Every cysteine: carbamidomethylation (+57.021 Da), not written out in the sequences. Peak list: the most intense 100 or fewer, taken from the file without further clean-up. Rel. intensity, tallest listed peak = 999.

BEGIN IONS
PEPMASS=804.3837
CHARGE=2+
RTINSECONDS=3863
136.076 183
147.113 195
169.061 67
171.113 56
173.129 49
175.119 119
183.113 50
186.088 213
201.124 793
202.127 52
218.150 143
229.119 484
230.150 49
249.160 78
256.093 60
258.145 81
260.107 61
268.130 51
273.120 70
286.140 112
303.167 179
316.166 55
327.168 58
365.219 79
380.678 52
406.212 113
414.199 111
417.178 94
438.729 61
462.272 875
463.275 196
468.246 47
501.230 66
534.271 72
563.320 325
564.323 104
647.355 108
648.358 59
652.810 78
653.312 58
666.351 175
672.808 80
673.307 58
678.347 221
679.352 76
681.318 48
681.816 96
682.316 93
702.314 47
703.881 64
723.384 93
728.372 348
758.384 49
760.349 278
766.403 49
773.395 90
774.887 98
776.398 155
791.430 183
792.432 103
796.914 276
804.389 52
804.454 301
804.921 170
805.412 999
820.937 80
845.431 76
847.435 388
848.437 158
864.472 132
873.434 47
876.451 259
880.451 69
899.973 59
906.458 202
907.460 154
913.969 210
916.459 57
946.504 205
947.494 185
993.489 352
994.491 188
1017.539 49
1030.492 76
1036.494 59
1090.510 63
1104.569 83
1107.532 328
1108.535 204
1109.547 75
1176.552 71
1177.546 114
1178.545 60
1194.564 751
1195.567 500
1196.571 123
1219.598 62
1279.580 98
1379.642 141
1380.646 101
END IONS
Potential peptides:
  DLGQSNSDLDTPFAK (secure)
Modifications: none; Monoisotopic mass: 1606.7475 Da; Precursor error: +3.3 ppm; Bonds covered: 13 of 14; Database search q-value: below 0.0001; Residues the ladder does not order: D1-L2
What each peak is: 147.11 y1; 171.11 int LG; 186.09 int GQ; 201.12 a2; 202.13 a2 13C; 218.15 y2; 229.12 b2; 258.15 a3; 268.13 b3-H2O; 273.12 int GQS; 286.14 b3; 316.17 int PFA; 365.22 y3; 414.20 b4; 462.27 y4; 463.28 y4 13C; 501.23 b5; 563.32 y5; 564.32 y5 13C; 652.81 y12-H2O++; 653.31 y12-H2O++ 13C; 678.35 y6; 679.35 y6 13C; 681.32 y13-H2O++; 681.82 y13-NH3++; 682.32 y13-NH3++ 13C; 791.43 y7; 792.43 y7 13C; 906.46 y8; 907.46 y8 13C; 993.49 y9; 994.49 y9 13C; 1090.51 y10-NH3; 1107.53 y10; 1108.54 y10 13C; 1109.55 y10 13C2; 1176.55 y11-H2O; 1177.55 y11-NH3; 1178.55 y11-NH3 13C; 1194.56 y11; 1195.57 y11 13C; 1196.57 y11 13C2; 1379.64 y13; 1380.65 y13 13C

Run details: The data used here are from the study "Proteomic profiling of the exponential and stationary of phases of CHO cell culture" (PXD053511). Derived from Cricetulus griseus. Conditions of this sample: strain: CHO-K1GS (non-antibody producing); material: cell pellet; medium: CD FortiCHO with 4 mM L-glutamine; treatment: cycloheximide before harvest; dose: 100 µg/ml for 5 min; time: 96 h (exponential phase). The enzyme used for digestion was trypsin. Fragmentation was carried out by HCD, with Orbitrap Eclipse as the instrument.